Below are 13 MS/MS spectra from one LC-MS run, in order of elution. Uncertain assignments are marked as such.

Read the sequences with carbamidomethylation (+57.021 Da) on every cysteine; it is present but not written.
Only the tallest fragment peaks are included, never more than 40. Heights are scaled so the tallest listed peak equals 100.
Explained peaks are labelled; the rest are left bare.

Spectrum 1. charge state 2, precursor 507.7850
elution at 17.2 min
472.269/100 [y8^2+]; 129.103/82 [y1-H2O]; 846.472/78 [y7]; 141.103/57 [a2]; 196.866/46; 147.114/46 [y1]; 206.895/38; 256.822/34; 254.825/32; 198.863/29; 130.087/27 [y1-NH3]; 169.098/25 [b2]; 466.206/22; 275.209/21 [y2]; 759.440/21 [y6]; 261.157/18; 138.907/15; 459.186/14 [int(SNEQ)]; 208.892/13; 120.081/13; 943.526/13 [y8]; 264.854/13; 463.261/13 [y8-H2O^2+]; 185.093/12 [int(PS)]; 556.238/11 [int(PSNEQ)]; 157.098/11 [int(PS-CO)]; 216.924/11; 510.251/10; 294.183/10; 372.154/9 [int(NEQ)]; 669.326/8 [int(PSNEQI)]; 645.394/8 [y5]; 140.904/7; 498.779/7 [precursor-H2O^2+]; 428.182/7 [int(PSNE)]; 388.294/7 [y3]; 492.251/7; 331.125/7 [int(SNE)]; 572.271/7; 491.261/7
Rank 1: APSNEQIKK (confident, 99%)
Mods: none; Calculated monoisotopic mass: 1013.5506 Da

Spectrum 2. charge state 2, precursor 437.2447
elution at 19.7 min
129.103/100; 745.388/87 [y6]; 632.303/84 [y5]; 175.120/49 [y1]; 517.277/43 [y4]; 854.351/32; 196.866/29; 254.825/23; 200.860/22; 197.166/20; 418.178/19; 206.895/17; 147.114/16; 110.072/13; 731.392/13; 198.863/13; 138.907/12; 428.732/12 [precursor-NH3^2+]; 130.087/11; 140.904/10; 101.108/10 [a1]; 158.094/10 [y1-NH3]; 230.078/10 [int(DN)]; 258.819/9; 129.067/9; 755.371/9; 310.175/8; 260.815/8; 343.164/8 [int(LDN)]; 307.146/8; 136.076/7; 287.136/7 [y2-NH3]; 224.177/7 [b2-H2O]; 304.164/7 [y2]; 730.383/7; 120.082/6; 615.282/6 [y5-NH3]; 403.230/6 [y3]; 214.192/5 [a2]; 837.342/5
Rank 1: KLDNVER (confident, 99%)
Mods: none; Calculated monoisotopic mass: 872.4716 Da

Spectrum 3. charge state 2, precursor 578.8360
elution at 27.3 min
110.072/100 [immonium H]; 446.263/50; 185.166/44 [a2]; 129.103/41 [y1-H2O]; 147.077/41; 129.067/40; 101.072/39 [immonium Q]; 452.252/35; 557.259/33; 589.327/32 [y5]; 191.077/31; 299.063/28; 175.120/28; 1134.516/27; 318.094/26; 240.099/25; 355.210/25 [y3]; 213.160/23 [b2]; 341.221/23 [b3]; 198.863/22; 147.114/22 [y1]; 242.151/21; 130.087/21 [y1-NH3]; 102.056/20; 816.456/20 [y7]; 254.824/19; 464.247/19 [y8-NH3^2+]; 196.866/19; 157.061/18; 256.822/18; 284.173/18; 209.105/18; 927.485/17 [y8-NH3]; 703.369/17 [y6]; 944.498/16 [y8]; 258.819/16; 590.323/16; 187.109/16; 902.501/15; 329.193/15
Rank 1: VLQINPHHAK (confident, 99%)
Mods: none; Calculated monoisotopic mass: 1155.6513 Da

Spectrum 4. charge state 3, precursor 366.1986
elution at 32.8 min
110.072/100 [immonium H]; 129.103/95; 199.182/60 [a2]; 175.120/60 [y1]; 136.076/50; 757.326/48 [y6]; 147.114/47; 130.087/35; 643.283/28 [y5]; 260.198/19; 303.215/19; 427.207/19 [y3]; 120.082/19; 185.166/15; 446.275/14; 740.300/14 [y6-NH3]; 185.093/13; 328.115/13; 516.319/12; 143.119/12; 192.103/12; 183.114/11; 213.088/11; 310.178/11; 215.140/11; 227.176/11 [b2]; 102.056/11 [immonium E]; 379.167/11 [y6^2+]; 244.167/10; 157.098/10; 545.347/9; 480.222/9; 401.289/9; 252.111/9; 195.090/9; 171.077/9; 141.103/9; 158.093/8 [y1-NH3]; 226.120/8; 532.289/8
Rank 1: LLINSEHDR (confident, 99%)
Mods: none; Calculated monoisotopic mass: 1095.5673 Da

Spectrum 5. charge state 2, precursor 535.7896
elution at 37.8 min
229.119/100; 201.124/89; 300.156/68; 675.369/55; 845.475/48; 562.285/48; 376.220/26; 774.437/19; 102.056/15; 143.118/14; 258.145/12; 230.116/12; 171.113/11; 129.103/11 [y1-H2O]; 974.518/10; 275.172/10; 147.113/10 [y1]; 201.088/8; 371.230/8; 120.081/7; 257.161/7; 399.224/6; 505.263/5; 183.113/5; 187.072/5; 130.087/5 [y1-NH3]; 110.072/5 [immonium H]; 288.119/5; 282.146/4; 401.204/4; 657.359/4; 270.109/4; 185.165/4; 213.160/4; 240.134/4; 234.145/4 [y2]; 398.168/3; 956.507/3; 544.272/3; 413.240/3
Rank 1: TGLHSPMISK (tentative, 60%)

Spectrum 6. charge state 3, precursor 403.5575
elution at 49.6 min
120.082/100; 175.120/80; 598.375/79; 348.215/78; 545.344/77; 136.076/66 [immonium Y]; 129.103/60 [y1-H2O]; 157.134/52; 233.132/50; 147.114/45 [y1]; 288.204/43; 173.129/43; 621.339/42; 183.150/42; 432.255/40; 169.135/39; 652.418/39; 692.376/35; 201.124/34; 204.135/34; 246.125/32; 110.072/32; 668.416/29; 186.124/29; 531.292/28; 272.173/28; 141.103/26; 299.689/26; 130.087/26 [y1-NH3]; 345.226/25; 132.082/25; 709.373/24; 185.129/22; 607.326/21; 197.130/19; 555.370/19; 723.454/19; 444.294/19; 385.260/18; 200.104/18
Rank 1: KNSVIDIYEK (tentative, 60%)

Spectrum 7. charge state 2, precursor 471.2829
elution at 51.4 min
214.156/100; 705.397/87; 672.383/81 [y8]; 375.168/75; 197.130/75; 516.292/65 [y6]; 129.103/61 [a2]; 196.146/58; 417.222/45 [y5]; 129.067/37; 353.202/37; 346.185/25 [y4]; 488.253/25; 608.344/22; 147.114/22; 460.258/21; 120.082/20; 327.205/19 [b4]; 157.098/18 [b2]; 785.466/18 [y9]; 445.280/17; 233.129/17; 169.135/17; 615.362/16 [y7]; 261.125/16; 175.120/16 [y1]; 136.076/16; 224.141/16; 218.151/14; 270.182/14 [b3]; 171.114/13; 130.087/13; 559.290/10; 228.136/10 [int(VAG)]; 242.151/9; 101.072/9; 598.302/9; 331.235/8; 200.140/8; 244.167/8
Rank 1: GVIGVVAGGGR (confident, 99%)
Mods: none; Calculated monoisotopic mass: 940.5454 Da

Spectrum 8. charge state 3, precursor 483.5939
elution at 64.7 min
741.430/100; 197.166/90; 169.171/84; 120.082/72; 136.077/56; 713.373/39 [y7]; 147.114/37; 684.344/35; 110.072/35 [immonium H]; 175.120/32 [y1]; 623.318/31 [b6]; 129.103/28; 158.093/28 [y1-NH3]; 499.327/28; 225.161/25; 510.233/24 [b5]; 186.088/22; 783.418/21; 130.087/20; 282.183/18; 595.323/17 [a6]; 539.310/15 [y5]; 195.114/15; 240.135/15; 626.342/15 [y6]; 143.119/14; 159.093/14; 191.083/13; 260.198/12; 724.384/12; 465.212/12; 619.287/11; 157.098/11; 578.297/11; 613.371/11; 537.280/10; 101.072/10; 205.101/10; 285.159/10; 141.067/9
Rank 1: HSLGDLISSGAVHR (fairly confident, 90%)
Mods: none; Calculated monoisotopic mass: 1447.7532 Da

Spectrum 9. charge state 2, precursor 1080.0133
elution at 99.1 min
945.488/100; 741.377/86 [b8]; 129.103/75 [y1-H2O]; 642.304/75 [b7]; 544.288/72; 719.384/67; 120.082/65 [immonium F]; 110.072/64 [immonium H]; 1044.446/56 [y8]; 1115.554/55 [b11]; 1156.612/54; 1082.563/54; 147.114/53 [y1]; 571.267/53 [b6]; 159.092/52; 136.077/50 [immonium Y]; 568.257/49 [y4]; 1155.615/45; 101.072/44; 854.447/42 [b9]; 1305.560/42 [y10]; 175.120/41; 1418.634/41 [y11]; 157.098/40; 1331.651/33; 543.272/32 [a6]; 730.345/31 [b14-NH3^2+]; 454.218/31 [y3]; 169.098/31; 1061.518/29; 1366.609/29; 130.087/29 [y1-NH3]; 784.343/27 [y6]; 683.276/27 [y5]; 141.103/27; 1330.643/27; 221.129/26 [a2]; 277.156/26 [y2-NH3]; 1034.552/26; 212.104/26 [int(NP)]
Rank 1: TFGGAHAVIFNPYTDNCFK (confident, 99%)
Mods: only the fixed ones; Calculated monoisotopic mass: 2157.9942 Da

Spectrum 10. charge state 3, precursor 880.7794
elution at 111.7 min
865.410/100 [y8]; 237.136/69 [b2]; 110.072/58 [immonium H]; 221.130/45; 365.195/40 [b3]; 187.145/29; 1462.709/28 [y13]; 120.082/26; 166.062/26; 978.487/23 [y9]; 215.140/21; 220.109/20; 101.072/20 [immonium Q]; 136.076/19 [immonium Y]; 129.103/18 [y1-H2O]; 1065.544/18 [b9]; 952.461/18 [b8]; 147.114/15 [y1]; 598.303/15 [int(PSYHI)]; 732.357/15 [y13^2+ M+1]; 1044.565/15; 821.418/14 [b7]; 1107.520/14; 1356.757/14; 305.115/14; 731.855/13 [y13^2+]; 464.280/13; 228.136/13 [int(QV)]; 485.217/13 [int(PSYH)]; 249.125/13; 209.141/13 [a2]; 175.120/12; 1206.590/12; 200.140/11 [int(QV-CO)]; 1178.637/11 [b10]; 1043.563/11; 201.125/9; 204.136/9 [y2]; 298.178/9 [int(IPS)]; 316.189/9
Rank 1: VHQVLEDMIIPSYHIPGTDQYGK (fairly confident, 90%)
Mods: none; Calculated monoisotopic mass: 2639.3054 Da

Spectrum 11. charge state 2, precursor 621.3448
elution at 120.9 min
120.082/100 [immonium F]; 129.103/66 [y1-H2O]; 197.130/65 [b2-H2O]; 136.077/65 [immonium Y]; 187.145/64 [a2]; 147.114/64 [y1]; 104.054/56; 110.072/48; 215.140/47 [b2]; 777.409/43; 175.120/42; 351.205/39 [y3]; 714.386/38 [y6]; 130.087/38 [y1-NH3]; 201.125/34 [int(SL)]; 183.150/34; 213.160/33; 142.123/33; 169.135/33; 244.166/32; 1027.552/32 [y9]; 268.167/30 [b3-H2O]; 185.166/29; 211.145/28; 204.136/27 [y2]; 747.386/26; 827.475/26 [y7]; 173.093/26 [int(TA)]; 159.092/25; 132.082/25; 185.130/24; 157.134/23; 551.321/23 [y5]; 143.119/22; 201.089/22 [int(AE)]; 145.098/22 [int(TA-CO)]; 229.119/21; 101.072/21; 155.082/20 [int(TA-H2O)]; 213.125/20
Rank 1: LTAEIYSLFGK (confident, 99%)
Mods: none; Calculated monoisotopic mass: 1240.6703 Da

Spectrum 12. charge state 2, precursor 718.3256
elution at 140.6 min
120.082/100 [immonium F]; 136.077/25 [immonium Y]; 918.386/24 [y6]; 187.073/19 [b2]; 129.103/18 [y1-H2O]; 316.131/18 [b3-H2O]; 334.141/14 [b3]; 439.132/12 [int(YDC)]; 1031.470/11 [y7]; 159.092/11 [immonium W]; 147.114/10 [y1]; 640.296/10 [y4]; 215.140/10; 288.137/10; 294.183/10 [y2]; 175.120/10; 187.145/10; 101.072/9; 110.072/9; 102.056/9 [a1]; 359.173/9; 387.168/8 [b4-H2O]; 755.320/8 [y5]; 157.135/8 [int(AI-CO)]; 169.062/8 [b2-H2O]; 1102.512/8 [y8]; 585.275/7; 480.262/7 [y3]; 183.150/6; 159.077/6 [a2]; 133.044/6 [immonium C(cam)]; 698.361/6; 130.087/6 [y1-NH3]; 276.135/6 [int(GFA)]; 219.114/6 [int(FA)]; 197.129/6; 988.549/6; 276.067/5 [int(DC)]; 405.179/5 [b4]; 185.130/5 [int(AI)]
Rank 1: EGFAIYDCWFK (confident, 99%)
Mods: only the fixed ones; Calculated monoisotopic mass: 1434.6278 Da

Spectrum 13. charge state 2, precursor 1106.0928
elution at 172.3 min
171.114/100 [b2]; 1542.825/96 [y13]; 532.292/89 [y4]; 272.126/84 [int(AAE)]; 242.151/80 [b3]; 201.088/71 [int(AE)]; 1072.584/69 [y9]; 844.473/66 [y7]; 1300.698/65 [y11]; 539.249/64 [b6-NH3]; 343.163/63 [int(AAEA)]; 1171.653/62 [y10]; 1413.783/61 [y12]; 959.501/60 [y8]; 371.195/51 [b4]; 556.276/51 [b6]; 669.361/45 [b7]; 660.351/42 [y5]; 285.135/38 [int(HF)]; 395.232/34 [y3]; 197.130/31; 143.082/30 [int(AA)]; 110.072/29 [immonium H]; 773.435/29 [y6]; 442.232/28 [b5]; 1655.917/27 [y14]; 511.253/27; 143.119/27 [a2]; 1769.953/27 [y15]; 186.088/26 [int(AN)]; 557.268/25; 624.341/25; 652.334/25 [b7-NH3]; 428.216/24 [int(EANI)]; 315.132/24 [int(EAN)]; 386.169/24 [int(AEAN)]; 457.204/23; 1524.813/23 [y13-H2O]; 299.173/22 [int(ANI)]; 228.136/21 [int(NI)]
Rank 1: VAAEANIELEVLDALQHFTK (confident, 99%)
Mods: none; Calculated monoisotopic mass: 2210.1583 Da

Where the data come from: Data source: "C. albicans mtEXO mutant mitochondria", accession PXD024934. organism=Candida albicans. Sample conditions: material: isolated mitochondria; extract: FASP trypsin digest. The digestion used trypsin. Spectra from LTQ Orbitrap Elite, fragmentation method HCD.